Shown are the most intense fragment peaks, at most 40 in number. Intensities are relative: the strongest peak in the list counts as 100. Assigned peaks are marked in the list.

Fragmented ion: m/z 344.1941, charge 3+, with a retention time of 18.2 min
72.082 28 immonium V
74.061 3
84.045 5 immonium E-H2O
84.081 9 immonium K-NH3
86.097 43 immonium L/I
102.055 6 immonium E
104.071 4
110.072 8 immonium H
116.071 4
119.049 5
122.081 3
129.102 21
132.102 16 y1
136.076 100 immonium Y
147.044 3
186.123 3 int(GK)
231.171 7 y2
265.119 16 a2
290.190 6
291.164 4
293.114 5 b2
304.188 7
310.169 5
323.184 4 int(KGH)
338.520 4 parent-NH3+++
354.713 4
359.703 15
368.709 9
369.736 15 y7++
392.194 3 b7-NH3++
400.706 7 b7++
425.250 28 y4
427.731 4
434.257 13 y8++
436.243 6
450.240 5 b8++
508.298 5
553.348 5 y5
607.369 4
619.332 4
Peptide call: YEGKKGHVL
Match probability: 99%
Modifications: none; Calculated mass: 1029.5607 Da; Precursor mass error: -0.3 ppm; Share of listed intensity explained: 74%; Backbone bonds with an ion: 6 of 8; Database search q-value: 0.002; Organism: Homo sapiens; Measured neutral mass: 1029.560 Da; Stretches of unproven order: G3-K4, G6-H7

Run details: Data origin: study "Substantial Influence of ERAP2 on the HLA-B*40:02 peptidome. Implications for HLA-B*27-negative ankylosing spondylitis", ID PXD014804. The sample was taken from Homo sapiens. Recorded for this sample: strain: HMy2.C1R transfected with HLA-B*40:02; material: B lymphoblastoid cells; extract: HLA class I-bound peptides (W6/32 immunoaffinity, acid elution). Was there a digestion step? No, the peptides were measured without protease treatment. Precursors were fragmented using HCD; instrument: Q Exactive.